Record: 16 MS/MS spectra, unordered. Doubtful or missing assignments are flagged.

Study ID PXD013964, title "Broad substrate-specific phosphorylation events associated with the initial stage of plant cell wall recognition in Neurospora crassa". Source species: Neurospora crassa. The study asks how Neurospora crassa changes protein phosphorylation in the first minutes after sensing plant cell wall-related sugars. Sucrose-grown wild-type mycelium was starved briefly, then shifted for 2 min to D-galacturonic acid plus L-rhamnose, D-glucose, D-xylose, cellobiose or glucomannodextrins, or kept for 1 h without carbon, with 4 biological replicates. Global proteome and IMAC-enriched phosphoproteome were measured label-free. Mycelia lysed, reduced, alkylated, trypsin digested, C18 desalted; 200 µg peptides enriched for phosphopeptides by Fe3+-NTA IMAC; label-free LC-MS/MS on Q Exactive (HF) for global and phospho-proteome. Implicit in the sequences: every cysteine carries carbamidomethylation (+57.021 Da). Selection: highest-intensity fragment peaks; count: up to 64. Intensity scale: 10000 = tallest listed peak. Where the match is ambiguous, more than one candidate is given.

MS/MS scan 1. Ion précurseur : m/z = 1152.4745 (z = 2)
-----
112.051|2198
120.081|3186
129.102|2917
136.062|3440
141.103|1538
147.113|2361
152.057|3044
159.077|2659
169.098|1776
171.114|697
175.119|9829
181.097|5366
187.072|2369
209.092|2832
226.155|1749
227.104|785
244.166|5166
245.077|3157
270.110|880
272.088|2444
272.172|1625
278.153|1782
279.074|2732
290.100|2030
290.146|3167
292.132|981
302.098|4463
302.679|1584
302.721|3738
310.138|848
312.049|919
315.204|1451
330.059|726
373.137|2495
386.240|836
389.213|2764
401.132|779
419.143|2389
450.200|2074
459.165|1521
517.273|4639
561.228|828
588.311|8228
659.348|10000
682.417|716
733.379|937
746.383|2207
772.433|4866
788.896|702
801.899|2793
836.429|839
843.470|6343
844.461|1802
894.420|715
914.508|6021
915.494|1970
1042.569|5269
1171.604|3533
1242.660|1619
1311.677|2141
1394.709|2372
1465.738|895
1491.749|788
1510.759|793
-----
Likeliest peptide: SSDEPT[Phospho]PTS[Phospho]AEQAALAAQVDR 85% / SSDEPTPT[Phospho]S[Phospho]AEQAALAAQVDR 10% / SSDEPT[Phospho]PT[Phospho]SAEQAALAAQVDR 5%
Measured neutral mass: 2302.934 Da
Matched peaks (first sequence):
  175.119 y1
  209.092 int(EP-H2O)
  227.104 int(EP)
  245.077 int(DE)
  272.088 b3-H2O
  279.074 int(PT[Phospho])
  290.100 b3
  290.146 y2
  389.213 y3
  401.132 b4-H2O
  419.143 b4
  517.273 y4
  588.311 y5
  659.348 y6
  772.433 y7
  843.470 y8
  844.461 y8 isotope
  894.420 y17-H3PO4(2+)
  914.508 y9
  1042.569 y10
  1171.604 y11
  1311.677 y13-H3PO4

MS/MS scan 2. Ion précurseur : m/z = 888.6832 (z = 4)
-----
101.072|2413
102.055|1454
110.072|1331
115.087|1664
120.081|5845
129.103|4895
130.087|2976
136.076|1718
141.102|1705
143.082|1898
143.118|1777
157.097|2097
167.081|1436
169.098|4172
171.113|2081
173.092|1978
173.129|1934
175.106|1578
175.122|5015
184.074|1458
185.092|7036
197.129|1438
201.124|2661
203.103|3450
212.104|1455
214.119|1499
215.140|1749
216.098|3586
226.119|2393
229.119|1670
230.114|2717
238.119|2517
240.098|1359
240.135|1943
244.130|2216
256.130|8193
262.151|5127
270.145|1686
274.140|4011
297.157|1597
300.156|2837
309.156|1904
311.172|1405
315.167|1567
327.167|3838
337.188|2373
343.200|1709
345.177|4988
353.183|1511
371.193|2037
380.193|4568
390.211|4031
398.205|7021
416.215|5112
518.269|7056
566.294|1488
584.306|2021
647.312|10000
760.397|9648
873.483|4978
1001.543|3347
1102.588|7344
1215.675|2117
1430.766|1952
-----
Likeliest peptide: unassigned
Measured neutral mass: 3550.704 Da

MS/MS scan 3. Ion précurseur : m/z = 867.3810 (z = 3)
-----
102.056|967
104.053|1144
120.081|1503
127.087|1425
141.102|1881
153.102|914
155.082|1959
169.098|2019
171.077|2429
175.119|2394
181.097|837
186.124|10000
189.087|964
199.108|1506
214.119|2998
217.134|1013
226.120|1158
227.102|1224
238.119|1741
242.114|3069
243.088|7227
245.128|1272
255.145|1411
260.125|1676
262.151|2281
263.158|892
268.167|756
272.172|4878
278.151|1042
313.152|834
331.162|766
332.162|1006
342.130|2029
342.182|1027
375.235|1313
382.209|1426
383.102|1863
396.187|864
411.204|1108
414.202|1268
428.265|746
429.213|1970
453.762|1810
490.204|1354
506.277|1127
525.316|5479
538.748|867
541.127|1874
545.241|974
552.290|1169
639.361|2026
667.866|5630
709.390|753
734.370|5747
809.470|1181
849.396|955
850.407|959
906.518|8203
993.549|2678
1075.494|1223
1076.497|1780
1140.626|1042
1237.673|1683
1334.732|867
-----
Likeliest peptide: TSAATMSS[Phospho]NPGT[Phospho]PPFSPGLNPGVPR 45% / TSAATMS[Phospho]SNPGT[Phospho]PPFSPGLNPGVPR 25% / TSAAT[Phospho]MSSNPGT[Phospho]PPFSPGLNPGVPR 10% / TSAATMS[Phospho]S[Phospho]NPGTPPFSPGLNPGVPR 5%
Measured neutral mass: 2599.121 Da
Matched peaks (first sequence):
  104.053 immonium M
  120.081 immonium F
  127.087 int(PG-CO)
  155.082 int(PG)
  171.077 b2-H2O
  175.119 y1
  186.124 y3(2+)
  189.087 b2
  217.134 int(PF-CO)
  242.114 b3-H2O
  245.128 int(PF)
  255.145 y2-NH3
  260.125 b3
  263.158 y5(2+)
  268.167 int(PGL)
  272.172 y2
  313.152 b4-H2O
  331.162 b4
  332.162 int(PFS)
  342.182 int(PPF)
  382.209 int(PGLN)
  414.202 b5-H2O
  428.265 y4
  429.213 int(PPFS)
  453.762 y9(2+)
  525.316 y5
  545.241 b6-H2O
  639.361 y6
  667.866 y13(2+)
  709.390 y14-H3PO4(2+)
  809.470 y8
  906.518 y9
  993.549 y10
  1140.626 y11
  1237.673 y12
  1334.732 y13

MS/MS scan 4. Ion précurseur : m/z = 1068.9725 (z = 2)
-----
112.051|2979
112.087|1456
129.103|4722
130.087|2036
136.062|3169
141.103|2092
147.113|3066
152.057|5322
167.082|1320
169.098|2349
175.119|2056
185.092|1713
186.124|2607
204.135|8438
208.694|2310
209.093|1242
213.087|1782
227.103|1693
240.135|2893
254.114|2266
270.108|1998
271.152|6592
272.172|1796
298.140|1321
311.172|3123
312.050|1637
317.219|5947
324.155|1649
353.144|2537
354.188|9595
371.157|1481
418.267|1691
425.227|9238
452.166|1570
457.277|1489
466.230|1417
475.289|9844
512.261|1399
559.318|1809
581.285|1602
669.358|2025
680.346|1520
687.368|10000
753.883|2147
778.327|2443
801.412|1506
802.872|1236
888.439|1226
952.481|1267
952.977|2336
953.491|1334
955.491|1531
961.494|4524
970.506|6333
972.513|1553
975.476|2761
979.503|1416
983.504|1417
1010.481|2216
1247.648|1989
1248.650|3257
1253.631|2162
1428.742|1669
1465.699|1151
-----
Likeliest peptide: none found
Measured neutral mass: 2135.930 Da

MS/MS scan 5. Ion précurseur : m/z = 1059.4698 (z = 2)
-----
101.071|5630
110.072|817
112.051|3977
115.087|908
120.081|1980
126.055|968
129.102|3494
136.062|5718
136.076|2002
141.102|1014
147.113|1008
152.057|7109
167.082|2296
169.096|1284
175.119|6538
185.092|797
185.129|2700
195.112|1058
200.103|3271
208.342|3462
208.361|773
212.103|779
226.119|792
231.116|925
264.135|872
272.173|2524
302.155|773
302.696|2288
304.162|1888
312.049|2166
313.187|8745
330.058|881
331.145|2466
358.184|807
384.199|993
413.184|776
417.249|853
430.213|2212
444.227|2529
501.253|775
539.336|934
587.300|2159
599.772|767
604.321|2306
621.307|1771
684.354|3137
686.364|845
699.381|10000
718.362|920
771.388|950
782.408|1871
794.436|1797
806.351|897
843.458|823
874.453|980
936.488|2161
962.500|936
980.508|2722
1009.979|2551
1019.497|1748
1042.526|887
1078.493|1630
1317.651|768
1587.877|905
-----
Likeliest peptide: IAQMVAAS[Phospho]STPTT[Phospho]PNALER 45% / IAQMVAASST[Phospho]PTT[Phospho]PNALER 30% / IAQMVAASS[Phospho]TPTT[Phospho]PNALER 20%
Measured neutral mass: 2116.925 Da
Matched peaks (first sequence):
  101.071 immonium Q
  175.119 y1
  185.129 b2
  302.155 int(MVA)
  304.162 y2
  313.187 b3
  331.145 int(AQM)
  417.249 y3
  430.213 int(AQMV)
  444.227 b4
  699.381 y6
  980.508 y9-H3PO4
  1078.493 y9

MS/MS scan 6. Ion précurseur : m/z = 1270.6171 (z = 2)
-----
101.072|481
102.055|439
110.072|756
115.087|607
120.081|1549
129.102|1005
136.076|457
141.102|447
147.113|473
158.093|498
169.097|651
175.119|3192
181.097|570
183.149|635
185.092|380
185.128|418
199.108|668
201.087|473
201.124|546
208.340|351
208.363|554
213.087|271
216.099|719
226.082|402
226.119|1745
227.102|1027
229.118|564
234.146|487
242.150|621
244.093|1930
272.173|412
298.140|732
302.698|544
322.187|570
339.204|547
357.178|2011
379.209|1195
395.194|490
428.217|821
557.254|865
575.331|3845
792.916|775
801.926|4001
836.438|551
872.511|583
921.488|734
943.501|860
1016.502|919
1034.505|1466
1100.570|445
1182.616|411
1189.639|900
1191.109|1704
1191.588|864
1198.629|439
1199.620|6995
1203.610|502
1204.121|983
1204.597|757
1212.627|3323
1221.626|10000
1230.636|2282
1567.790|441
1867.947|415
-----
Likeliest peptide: NELAELTS[Phospho]PTLTRPGSMSPVGFR 80% / NELAELTSPTLTRPGSMS[Phospho]PVGFR 5% / NELAELTSPTLT[Phospho]RPGSMSPVGFR 5%
Measured neutral mass: 2539.220 Da
Matched peaks (first sequence):
  102.055 immonium E
  120.081 immonium F
  158.093 y1-NH3
  175.119 y1
  181.097 int(PT-H2O)
  185.092 int(SP)
  185.128 int(LA)
  199.108 int(PT)
  201.087 int(AE)
  216.099 a2
  226.082 b2-H2O
  244.093 b2
  322.187 y2
  357.178 b3
  379.209 y3
  428.217 b4
  557.254 b5
  575.331 y5
  792.916 y15-H2O(2+)
  801.926 y15(2+)
  836.438 y16-H3PO4(2+)
  943.501 y18-H3PO4(2+)
  1016.502 y10-H2O
  1034.505 y10
  1204.597 y22-H2O(2+)
  1221.626 p-H3PO4(2+)

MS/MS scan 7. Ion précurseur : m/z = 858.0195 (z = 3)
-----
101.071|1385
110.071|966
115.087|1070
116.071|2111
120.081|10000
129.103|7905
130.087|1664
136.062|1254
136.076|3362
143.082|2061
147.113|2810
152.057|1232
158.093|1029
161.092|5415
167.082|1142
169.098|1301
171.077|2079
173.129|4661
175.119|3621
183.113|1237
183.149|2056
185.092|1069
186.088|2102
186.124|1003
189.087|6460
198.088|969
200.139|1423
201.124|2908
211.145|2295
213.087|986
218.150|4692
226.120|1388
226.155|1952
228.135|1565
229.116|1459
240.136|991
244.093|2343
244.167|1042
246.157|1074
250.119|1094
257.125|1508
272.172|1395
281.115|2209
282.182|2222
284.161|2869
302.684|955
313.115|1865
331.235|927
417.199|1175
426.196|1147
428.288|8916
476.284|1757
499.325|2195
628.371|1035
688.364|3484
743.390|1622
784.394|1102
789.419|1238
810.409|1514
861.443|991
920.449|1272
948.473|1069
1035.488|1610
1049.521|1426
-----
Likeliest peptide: no reliable match
Measured neutral mass: 2571.037 Da

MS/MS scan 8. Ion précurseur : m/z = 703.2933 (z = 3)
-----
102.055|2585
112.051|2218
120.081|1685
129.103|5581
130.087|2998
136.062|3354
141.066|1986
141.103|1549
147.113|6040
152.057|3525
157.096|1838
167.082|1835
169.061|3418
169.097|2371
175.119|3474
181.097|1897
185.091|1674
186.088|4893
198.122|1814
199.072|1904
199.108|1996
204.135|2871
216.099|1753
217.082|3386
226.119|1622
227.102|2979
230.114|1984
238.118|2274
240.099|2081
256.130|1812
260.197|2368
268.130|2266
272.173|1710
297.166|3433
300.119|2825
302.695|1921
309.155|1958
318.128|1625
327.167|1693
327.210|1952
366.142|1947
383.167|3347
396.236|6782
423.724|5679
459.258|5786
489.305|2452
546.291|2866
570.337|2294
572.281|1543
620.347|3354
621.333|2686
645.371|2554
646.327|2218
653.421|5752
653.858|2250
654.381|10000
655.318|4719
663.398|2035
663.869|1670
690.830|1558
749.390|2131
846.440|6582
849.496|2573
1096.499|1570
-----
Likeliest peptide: ANNTIT[Phospho]PSS[Phospho]SEPEMTQIK 15% / ANNTIT[Phospho]PS[Phospho]SSEPEMTQIK 15% / ANNT[Phospho]IT[Phospho]PSSSEPEMTQIK 15% / ANNTIT[Phospho]PSSS[Phospho]EPEMTQIK 10%
Measured neutral mass: 2106.858 Da
Matched peaks (first sequence):
  102.055 immonium E
  129.103 y1-H2O
  130.087 y1-NH3
  147.113 y1
  169.061 b2-NH3
  186.088 b2
  260.197 y2
  383.167 b4-H2O
  423.724 y7(2+)
  489.305 y4
  620.347 y5
  749.390 y6
  846.440 y7

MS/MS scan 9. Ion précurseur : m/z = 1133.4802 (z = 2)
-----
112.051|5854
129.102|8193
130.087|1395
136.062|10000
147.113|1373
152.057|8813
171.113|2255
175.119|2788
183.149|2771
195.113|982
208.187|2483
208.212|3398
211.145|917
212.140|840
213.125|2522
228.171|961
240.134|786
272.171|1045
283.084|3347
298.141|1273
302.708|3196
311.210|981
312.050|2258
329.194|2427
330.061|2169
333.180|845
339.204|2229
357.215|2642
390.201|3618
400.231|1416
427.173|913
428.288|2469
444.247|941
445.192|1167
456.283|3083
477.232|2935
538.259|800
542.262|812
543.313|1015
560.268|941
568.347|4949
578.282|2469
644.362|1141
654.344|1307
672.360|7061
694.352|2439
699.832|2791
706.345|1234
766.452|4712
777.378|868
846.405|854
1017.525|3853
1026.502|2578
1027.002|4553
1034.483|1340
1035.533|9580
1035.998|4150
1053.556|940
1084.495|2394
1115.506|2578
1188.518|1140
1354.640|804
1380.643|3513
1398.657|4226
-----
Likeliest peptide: KVEVSEPLSGS[Phospho]ES[Phospho]AGATSGGEK 70% / KVEVSEPLS[Phospho]GSES[Phospho]AGATSGGEK 25%
Measured neutral mass: 2264.946 Da
Matched peaks (first sequence):
  129.102 y1-H2O
  130.087 y1-NH3
  147.113 y1
  211.145 b2-NH3
  228.171 b2
  333.180 y3
  339.204 b3-H2O
  357.215 b3
  390.201 y4
  428.288 a4
  445.192 int(EVSE)
  456.283 b4
  477.232 y5
  543.313 b5
  560.268 y6-H2O
  578.282 y6
  644.362 a6
  654.344 b6-H2O
  672.360 b6
  706.345 y8
  777.378 y9
  846.405 y10-H3PO4
  1084.495 p-H3PO4(2+)

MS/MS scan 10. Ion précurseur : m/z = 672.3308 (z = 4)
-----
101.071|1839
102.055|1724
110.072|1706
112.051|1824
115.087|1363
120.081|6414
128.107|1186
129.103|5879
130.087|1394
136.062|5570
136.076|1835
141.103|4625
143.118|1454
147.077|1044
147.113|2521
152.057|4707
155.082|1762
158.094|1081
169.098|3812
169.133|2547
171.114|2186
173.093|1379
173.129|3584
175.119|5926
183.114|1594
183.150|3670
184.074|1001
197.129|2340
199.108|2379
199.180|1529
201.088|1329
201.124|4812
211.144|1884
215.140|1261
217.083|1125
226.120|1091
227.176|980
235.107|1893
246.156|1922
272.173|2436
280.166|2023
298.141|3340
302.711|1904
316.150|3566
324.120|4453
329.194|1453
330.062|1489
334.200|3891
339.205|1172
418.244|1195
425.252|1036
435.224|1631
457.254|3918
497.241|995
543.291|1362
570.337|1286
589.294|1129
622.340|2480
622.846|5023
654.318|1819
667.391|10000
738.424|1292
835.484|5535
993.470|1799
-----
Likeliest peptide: unknown
Measured neutral mass: 2685.294 Da

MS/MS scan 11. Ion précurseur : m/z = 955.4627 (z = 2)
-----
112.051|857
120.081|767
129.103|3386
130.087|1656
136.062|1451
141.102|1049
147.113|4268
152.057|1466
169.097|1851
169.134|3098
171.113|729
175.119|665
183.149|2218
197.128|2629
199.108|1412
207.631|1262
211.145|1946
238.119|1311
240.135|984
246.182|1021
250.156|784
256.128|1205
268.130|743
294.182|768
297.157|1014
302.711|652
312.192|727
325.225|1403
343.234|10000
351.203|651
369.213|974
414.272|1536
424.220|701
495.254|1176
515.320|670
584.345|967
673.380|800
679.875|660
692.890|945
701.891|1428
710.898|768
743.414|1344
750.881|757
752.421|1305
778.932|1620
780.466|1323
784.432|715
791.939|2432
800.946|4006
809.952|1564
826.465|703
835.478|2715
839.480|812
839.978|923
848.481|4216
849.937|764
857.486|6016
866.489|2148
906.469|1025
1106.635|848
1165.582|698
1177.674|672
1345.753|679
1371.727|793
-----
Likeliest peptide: IPTGPAAT[Phospho]SRPVS[Phospho]TAPVK 50% / IPTGPAATS[Phospho]RPVS[Phospho]TAPVK 40%
Measured neutral mass: 1908.911 Da
Matched peaks (first sequence):
  129.103 y1-H2O
  130.087 y1-NH3
  147.113 y1
  183.149 a2
  211.145 b2
  238.119 int(PTG-H2O)
  240.135 int(PAA)
  246.182 y2
  256.128 int(PTG)
  294.182 b3-H2O
  297.157 int(GPAA)
  312.192 b3
  325.225 y3-H2O
  343.234 y3
  351.203 b4-H2O
  369.213 b4
  414.272 y4
  424.220 int(PTGPA)
  495.254 int(PTGPAA)
  515.320 y5
  584.345 y6-H3PO4
  750.881 y15-H3PO4(2+)
  780.466 y8-H3PO4
  849.937 y17-H3PO4(2+)
  906.469 p-H3PO4(2+)

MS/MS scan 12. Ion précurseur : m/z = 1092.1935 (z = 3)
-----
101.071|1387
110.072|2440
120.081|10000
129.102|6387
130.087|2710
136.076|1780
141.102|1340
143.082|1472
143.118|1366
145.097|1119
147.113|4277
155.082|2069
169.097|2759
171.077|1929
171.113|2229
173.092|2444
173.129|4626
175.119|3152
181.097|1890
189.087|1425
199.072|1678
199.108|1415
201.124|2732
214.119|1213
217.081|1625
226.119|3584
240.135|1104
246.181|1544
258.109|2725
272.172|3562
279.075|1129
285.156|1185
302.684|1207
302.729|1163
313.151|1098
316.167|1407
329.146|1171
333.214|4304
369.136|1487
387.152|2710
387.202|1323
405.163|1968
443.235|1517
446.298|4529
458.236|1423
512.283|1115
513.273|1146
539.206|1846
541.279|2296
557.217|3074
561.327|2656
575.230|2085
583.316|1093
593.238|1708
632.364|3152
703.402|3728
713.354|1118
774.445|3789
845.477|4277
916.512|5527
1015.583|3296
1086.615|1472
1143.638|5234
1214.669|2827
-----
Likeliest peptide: unassigned
Measured neutral mass: 3273.559 Da

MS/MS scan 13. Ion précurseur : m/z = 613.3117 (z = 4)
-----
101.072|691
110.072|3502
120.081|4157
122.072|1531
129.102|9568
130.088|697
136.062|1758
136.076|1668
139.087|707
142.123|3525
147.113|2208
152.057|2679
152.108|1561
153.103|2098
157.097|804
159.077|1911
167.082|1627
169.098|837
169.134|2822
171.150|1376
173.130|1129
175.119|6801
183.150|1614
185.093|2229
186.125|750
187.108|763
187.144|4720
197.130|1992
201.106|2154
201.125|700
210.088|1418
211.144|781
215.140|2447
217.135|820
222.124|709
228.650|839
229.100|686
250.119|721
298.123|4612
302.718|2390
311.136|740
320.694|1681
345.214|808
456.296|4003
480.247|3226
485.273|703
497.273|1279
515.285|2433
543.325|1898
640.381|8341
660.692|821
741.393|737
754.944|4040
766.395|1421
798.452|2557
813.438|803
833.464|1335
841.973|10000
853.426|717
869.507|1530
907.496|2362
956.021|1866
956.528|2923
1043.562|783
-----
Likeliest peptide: unassigned
Measured neutral mass: 2449.218 Da

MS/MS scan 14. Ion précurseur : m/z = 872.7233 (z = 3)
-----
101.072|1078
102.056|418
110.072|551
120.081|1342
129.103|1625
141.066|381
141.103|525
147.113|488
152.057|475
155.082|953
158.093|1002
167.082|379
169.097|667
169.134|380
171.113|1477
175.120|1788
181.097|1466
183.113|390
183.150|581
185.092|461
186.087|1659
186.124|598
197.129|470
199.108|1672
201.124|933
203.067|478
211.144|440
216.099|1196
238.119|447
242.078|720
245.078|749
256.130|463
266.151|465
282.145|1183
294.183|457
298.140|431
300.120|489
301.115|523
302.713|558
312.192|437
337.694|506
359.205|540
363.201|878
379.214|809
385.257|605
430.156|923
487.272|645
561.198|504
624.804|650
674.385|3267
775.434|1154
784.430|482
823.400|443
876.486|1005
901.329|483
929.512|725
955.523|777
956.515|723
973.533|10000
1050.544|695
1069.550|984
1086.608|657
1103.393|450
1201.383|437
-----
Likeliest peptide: no reliable match
Measured neutral mass: 2615.148 Da

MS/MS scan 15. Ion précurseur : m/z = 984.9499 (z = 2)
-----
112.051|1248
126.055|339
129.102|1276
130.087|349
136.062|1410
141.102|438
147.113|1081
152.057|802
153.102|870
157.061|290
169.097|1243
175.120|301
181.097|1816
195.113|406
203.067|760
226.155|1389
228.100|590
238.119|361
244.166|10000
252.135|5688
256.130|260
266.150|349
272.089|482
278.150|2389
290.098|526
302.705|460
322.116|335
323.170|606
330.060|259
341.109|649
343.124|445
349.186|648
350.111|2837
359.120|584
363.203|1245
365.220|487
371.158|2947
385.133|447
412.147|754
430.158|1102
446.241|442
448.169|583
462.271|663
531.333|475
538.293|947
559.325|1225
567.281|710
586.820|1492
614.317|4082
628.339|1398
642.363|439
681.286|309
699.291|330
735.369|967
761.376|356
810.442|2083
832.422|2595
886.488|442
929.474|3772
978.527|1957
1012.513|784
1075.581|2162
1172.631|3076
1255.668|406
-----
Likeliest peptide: SDSSAPAT[Phospho]PPPAPVPSADPK 99%
Measured neutral mass: 1967.885 Da
Matched peaks:
  129.102 y1-H2O
  130.087 y1-NH3
  141.102 int(AP-CO)
  147.113 y1
  169.097 int(AP)
  195.113 int(PP)
  203.067 b2
  226.155 y2-H2O
  238.119 int(SAP-H2O)
  244.166 y2
  256.130 int(SAP)
  266.150 int(PPA)
  272.089 b3-H2O
  290.098 b3
  350.111 int(PAT[Phospho])
  359.120 b4-H2O
  363.203 int(PPPA)
  365.220 int(PAPV)
  371.158 int(PSAD)
  430.158 b5-H2O
  448.169 b5
  462.271 int(PPAPV)
  538.293 y11(2+)
  559.325 int(PPPAPV)
  567.281 int(PVPSAD)
  586.820 y12(2+)
  614.317 y6
  628.339 y13-H3PO4(2+)
  699.291 b8-H3PO4
  761.376 y15(2+)
  810.442 y8
  978.527 y10
  1075.581 y11
  1172.631 y12
  1255.668 y13-H3PO4

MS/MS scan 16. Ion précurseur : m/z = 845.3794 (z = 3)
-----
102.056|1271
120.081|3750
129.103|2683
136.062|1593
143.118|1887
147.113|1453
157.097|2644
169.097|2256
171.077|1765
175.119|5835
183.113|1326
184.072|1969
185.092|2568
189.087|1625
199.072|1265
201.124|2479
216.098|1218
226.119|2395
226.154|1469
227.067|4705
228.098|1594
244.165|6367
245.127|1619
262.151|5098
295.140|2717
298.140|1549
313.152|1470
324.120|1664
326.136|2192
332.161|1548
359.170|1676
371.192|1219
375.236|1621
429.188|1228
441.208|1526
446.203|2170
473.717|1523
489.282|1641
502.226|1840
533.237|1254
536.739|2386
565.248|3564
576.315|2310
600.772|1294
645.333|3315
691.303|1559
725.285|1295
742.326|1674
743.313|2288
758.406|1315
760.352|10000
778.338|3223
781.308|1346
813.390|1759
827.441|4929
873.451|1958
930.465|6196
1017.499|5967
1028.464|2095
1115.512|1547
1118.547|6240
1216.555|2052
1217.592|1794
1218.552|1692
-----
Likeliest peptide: SPFNSSASPAGSGAVTSGLDS[Phospho]SNLSR as its M+1 isotope 95%
Measured neutral mass: 2533.116 Da (M+1 peak)
Matched peaks:
  120.081 immonium F
  157.097 a2
  169.097 int(PA)
  171.077 int(TS-H2O)
  175.119 y1
  183.113 int(VT-H2O)
  185.092 b2
  189.087 int(TS)
  201.124 int(VT)
  216.098 int(AGS)
  226.119 int(PAG)
  245.127 y2-NH3
  262.151 y2
  313.152 int(SPAG)
  332.161 b3
  359.170 int(PFN)
  375.236 y3
  441.208 int(PAGSGA)
  446.203 b4
  489.282 y4
  533.237 b5
  576.315 y5
  645.333 y6-H3PO4
  691.303 b7
  725.285 y6-H2O
  743.313 y6
  778.338 b8
  873.451 y8-H3PO4
  930.465 y9-H3PO4
  1017.499 y10-H3PO4
  1028.464 y9
  1118.547 y11-H3PO4
  1217.592 y12-H3PO4
  1218.552 b14